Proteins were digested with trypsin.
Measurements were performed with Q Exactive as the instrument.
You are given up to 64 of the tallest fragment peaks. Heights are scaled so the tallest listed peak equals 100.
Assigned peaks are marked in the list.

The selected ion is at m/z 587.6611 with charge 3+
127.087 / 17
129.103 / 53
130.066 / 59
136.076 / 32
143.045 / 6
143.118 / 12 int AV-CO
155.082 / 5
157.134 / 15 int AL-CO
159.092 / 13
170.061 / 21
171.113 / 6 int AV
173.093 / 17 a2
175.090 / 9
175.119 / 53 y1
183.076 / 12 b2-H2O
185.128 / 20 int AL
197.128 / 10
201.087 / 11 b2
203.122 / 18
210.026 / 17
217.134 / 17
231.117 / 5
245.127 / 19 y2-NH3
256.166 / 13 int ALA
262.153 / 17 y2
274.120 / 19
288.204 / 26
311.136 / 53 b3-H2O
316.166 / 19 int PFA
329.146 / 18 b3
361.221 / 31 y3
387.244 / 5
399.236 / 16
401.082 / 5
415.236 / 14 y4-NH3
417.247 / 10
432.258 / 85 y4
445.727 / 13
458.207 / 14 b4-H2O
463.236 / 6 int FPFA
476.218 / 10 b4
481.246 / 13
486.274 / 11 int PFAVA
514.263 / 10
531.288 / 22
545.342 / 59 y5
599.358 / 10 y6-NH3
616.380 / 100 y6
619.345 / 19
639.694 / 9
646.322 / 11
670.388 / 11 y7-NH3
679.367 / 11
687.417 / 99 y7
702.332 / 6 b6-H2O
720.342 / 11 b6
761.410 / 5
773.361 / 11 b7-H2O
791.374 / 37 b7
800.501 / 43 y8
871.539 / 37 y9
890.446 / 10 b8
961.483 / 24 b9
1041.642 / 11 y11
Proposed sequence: EAQFPFAVALAALAVSR
How sure: confident, 99%
Mods: none; Formula: C82H129N21O22; Calculated mass: 1759.9621 Da; Precursor mass error: -0.4 ppm; Intensity explained: 66%; Neutral mass: 1759.961 Da; Residues whose order the peaks leave open: E1-A2, P5-F6